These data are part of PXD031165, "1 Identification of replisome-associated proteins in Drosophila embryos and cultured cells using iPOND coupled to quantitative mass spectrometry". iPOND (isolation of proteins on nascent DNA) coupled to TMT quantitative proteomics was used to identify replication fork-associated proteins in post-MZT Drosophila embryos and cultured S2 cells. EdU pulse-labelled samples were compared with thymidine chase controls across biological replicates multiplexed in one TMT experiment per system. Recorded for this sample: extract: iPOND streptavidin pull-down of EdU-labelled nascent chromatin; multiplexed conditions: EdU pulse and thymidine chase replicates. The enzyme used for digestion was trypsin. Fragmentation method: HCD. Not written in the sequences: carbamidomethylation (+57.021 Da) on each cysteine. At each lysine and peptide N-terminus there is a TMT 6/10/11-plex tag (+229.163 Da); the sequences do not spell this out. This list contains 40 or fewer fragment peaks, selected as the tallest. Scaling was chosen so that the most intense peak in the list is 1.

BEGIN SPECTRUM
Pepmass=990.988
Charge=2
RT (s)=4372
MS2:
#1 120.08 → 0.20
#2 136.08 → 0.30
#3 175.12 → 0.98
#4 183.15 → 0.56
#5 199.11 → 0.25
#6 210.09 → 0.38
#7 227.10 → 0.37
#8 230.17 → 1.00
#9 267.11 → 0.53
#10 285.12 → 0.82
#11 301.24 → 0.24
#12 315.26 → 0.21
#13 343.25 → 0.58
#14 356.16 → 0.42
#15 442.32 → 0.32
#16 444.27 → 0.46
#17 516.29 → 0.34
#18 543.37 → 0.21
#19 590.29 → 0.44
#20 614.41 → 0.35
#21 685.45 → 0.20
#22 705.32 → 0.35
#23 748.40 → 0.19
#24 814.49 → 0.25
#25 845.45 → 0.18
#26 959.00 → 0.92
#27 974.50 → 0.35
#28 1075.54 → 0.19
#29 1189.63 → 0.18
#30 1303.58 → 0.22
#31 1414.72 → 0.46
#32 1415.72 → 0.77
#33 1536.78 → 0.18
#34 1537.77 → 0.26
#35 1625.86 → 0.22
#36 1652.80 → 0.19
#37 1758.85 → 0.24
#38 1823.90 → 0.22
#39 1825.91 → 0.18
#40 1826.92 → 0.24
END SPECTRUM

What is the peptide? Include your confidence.
LVTAAEM(ox)LSDDAEQSR (confidence 99%)

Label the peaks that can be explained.
175.12 = y1 | 590.29 = y5 | 705.32 = y6 | 343.25 = b1 | 442.32 = b2 | 543.37 = b3 | 614.41 = b4 | 685.45 = b5 | 814.49 = b6 | 1303.58 = y12-64 | 315.26 = a1 | 959.00 = precursor-64^2+ | 230.17 = tag ion